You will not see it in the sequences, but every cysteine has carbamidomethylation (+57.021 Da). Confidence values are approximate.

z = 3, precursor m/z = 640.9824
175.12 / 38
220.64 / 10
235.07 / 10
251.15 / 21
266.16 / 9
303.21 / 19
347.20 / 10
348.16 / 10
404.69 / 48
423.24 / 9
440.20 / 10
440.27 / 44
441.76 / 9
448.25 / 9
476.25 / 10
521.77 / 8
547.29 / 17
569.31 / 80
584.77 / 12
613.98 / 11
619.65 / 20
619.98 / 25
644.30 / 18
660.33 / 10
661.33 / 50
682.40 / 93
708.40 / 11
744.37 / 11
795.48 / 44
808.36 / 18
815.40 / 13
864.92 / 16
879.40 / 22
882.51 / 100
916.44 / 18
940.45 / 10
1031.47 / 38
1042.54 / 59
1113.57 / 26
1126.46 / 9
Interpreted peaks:
y1 +R: 175.12
y2 +K: 303.21
y3 +H: 440.27
y3^2: 220.64
y4 +E: 569.31
y5 +I: 682.40
y6 +L: 795.48
y7 +S: 882.51
y7^2: 441.76
y8 +C: 1042.54
y8^2: 521.77
y9 +A: 1113.57
b4: 476.25
b5 +A: 547.29
b6 +N: 661.33
b7 +M[Oxidation]: 808.36
b7^2: 404.69
b8 +A: 879.40
b8^2: 440.20
b10 +CS: 1126.46
y3-17: 423.24
b6-17: 644.30
b7-64: 744.37
b8-64: 815.40
a4: 448.25
precursor-64^3: 619.65
internal AM[Dioxidation]: 235.07
internal HK: 266.16
internal AM[Dioxidation]L: 348.16
precursor-64^3 13C: 619.98
First choice: KAM[Dioxidation]LANM[Oxidation]ACSLIEHKR (85%)
Mods: dioxidation on M3 and oxidation on M7
Elemental formula: C78H137N25O25S3
Calculated monoisotopic mass: 1919.9380 Da
Precursor error: -6.5 ppm
Intensity explained: 84%
Cleavages seen: 12 of 15
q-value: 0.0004
Protein match: Large ribosomal subunit protein bL17 (rplQ, A5FN14)
Residues: 18-33
Precursor neutral mass: 1919.925 Da
Order taken from the database: K1-L4

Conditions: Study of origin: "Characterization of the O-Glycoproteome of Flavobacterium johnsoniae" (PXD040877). The sample was prepared from Flavobacterium johnsoniae UW101. The sample: strain: UW101; material: soluble fraction; extract: SDS-PAGE gel bands, trypsin digest. Proteins were subjected to digestion with trypsin. Measurements were performed with Orbitrap Fusion Lumos as the instrument.